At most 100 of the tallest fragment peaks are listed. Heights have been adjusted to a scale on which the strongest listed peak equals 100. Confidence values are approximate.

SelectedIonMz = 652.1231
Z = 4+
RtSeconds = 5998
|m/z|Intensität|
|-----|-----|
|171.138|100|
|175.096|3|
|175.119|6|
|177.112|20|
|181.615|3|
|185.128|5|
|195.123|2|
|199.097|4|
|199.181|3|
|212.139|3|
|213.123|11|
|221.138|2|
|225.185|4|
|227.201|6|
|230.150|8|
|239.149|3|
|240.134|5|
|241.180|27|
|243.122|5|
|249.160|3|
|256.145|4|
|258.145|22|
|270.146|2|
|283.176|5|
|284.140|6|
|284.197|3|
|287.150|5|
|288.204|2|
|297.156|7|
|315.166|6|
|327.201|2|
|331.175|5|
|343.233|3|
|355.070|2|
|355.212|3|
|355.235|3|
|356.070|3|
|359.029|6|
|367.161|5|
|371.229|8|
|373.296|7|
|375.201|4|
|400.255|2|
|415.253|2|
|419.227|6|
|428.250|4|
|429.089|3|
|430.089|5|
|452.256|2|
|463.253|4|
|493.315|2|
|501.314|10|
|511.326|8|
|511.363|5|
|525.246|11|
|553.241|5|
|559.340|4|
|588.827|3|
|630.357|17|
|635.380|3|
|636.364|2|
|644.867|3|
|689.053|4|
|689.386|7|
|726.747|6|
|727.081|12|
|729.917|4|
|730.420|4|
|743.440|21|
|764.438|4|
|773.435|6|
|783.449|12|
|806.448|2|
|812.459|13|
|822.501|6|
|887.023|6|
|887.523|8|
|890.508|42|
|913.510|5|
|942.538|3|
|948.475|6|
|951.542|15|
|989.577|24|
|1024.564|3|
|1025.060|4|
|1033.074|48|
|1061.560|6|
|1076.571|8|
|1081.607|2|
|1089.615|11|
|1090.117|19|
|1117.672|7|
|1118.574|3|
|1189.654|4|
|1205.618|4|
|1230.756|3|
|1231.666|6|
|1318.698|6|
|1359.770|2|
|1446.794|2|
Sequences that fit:
1. (cam)-ISGLIYEETRGVLKVFLENVIR 0.80
Ions assigned:
- 1033.074: y17 2+
- 890.508: y7
- 989.577: y8
- 258.145: b2
- 743.440: y6
- 1090.117: y18 2+ M+1
- 630.357: y5
- 951.542: y16 2+
- 812.459: y21 3+
- 783.449: y20 3+
- 727.081: y18 3+ M+1
- 1089.615: y18 2+
- 501.314: y4
- 230.150: a2
- 887.523: y15 2+ M+1
- 371.229: internal SGLI
- 689.386: y17 3+ M+1
- 297.156: b3-H2O
- 1117.672: y9
- 773.435: b20 3+
- 887.023: y15 2+
- 726.747: y18 3+
- 822.501: y14 2+
- 175.119: y1
- 315.166: b3
- 240.134: b2-H2O
- 1025.060: y17-NH3 2+ M+1
- 428.250: b4
- 764.438: y19 3+
- 559.340: y9 2+
- 689.053: y17 3+
- 1024.564: y17-NH3 2+
- 284.197: internal GLI
- 1230.756: y10
- 942.538: y16-H2O 2+
- 400.255: a4
- 327.201: internal NVI
- 288.204: y2

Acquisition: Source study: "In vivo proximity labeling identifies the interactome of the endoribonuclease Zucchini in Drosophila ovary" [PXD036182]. The sample was prepared from Drosophila melanogaster. Ovaries lysed in SDS, acetone precipitated, urea denatured, reduced, alkylated, trypsin digested; biotinylated peptides enriched on streptavidin beads and eluted with acetonitrile/TFA; label-free LC-MS/MS on Orbitrap Eclipse. Sample details: material: ovary; genotype: transgenic Zucchini-TurboID; treatment: bait: Zucchini-TurboID; extract: streptavidin-enriched biotinylated peptides. Cleavage enzyme: trypsin. Instrument: Orbitrap Eclipse (fragmentation by HCD).